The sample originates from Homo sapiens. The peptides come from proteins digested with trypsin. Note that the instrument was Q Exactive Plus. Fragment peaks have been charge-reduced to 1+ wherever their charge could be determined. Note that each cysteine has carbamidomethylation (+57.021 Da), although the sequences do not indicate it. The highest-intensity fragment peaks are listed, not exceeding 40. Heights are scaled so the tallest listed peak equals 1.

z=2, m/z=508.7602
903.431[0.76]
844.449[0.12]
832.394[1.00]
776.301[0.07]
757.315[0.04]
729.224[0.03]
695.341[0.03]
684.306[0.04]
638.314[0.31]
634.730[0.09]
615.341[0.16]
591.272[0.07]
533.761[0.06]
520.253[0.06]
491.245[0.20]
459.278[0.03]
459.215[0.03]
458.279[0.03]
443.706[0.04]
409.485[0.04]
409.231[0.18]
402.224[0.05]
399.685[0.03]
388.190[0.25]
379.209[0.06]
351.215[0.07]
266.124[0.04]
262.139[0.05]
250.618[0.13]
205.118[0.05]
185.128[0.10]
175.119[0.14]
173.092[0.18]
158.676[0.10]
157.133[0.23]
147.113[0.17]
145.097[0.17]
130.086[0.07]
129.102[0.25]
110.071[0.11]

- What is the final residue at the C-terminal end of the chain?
  Lysine, written K.

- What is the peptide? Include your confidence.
  LAGHFTQDK [firm]

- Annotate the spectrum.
  110.071	imm(H)
129.102	y1-H2O
130.086	y1-NH3
147.113	y1
157.133	a2
185.128	b2
262.139	y2
266.124	int. AGH
351.215	a4
379.209	b4
388.190	y6(2+)
443.706	y8-NH3(2+)
491.245	y4
638.314	y5
832.394	y7
903.431	y8

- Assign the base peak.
  The signal at m/z 832.394 corresponds to y7, namely the last 7 residues (GHFTQDK), charge 1+.

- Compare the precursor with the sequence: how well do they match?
  Since the calculated m/z is 508.7616, the error works out to -2.8 ppm.

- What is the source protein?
  Peroxisomal targeting signal 1 receptor (PEX5, P50542), residues 20 to 28.